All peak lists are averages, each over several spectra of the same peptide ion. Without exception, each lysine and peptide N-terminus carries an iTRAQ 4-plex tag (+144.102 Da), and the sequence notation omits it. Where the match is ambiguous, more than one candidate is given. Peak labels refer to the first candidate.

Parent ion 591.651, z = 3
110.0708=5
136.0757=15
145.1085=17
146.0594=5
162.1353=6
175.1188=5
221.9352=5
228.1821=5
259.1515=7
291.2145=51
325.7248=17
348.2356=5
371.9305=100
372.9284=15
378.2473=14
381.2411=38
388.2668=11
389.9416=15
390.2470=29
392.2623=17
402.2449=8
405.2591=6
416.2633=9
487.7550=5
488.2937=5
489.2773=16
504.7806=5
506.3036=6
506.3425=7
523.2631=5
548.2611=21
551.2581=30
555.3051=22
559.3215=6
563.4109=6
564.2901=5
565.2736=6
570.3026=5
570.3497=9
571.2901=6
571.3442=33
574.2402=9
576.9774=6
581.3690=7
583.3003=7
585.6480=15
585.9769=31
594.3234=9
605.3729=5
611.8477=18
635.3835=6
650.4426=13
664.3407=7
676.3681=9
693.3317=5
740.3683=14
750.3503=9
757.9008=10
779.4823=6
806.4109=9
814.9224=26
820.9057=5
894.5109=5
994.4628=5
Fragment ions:
y1	291.2145
y2	563.4109
y3	650.4426
y3++	325.7248
y4	779.4823
y4++	390.2470
y5	894.5109
y6++	504.7806
y7++	555.3051
y8++	611.8477
y9++	676.3681
y10++	757.9008
b1	259.1515
b3	551.2581
b4	664.3407
b7	994.4628
y4-H2O++	381.2411
a3	523.2631
prec-H2O+++	585.6480
prec-NH3+++	585.9769
int(ESK)	489.2773
Y immonium	136.0757
whole tag	145.1085
Hits:
- NYEITNDESKK, probability 99%
Modified residues: only the fixed ones
Formula: C68[13C]9H125N18[15N]3O26
Matched intensity: 45%
Bond coverage: 10 of 10

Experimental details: The sample comes from Plasmodium falciparum. MS2 fragmentation method: HCD.